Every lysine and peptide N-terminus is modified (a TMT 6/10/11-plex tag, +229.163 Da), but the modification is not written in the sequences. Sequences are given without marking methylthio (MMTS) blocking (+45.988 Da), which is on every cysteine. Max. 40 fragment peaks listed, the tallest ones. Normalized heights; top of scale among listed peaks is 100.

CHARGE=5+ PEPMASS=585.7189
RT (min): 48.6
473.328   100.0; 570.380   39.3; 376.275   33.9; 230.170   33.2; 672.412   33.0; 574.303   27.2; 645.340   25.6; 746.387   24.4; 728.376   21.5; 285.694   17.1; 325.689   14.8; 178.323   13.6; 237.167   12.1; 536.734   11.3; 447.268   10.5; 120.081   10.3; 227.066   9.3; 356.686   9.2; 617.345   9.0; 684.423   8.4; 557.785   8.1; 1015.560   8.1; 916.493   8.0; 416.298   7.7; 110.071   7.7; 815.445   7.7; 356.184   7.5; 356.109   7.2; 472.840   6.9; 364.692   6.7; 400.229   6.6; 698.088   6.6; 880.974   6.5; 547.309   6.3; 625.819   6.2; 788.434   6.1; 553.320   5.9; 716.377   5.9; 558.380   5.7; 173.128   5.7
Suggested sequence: TEGGATVTVKDDQVFSM(+15.99)NPPK - 90%
PTMs: oxidation on M17; Molecular formula: C119[13C]12H213N28[15N]3O41S; Mass error: +0.4 ppm; Share of listed intensity explained: 63%; Backbone bonds with an ion: 8 of 20; Protein's organism: Mus musculus; Order not shown by the fragments: T1-G4, V7-Q13, V14-M17
Assignments:
473.328   100.0 y2; 570.380   39.3 y3; 376.275   33.9 y1; 230.170   33.2 tag ion; 672.412   33.0 n/a; 574.303   27.2 b4; 645.340   25.6 b5; 746.387   24.4 b6; 728.376   21.5 b6-H2O; 285.694   17.1 y3++; 325.689   14.8 n/a; 178.323   13.6 n/a; 237.167   12.1 y2++; 536.734   11.3 n/a; 447.268   10.5 n/a; 120.081   10.3 immonium F; 227.066   9.3 n/a; 356.686   9.2 n/a; 617.345   9.0 a5; 684.423   8.4 y4; 557.785   8.1 n/a; 1015.560   8.1 n/a; 916.493   8.0 n/a; 416.298   7.7 n/a; 110.071   7.7 n/a; 815.445   7.7 n/a; 356.184   7.5 n/a; 356.109   7.2 n/a; 472.840   6.9 n/a; 364.692   6.7 n/a; 400.229   6.6 n/a; 698.088   6.6 n/a; 880.974   6.5 b13++; 547.309   6.3 n/a; 625.819   6.2 n/a; 788.434   6.1 n/a; 553.320   5.9 n/a; 716.377   5.9 int. KDDQ; 558.380   5.7 int. TVK; 173.128   5.7 n/a

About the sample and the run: Sample: Mus musculus. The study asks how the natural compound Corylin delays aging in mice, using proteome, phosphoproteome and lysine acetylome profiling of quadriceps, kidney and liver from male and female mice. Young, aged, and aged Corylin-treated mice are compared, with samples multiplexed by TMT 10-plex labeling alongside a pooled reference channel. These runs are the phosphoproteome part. The sample: strain: C57BL/6J; material: quadriceps muscle; extract: TiO2 phosphopeptide enrichment (acetyl-lysine flow-through); sex: female; mixed groups: young, aged, aged + Corylin, pooled reference. The proteins were cleaved with trypsin. Acquired on Orbitrap Fusion Lumos.